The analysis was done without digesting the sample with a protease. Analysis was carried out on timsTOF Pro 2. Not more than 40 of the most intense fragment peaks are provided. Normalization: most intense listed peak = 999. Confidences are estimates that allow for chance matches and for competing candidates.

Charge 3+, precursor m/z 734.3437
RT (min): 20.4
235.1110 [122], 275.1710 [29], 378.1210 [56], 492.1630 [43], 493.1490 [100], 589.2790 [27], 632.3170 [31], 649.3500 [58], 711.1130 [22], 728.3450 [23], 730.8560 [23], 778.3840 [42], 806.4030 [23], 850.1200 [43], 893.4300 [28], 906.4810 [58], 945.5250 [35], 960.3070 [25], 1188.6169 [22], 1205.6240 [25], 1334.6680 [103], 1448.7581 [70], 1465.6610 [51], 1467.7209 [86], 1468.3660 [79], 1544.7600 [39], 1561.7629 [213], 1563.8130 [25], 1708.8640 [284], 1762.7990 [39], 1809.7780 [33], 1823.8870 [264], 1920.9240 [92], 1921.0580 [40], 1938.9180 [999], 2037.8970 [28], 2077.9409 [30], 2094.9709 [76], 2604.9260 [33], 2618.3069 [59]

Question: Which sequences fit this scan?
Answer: DFDDFNLEDALKETSSVKQ
P(correct): 99%

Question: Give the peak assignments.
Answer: 235.1110 is a2 | 275.1710 is y2 | 378.1210 is b3 | 492.1630 is int(DDFN) | 493.1490 is b4 | 632.3170 is y6-NH3 | 649.3500 is y6 | 728.3450 is p-H2O^3+ | 778.3840 is y7 | 906.4810 is y8 | 1188.6169 is y11-NH3 | 1205.6240 is y11 | 1334.6680 is y12 | 1544.7600 is y14-NH3 | 1561.7629 is y14 | 1708.8640 is y15 | 1809.7780 is b16-H2O | 1823.8870 is y16 | 1920.9240 is y17-H2O | 1938.9180 is y17 | 2037.8970 is b18-NH3

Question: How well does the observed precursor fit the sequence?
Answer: The error is -3.6 ppm relative to the theoretical m/z of 734.3463.

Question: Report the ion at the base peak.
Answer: m/z 1938.9180 is assigned as y17, that is, the last 17 residues (DDFNLEDALKETSSVKQ), charge 1+.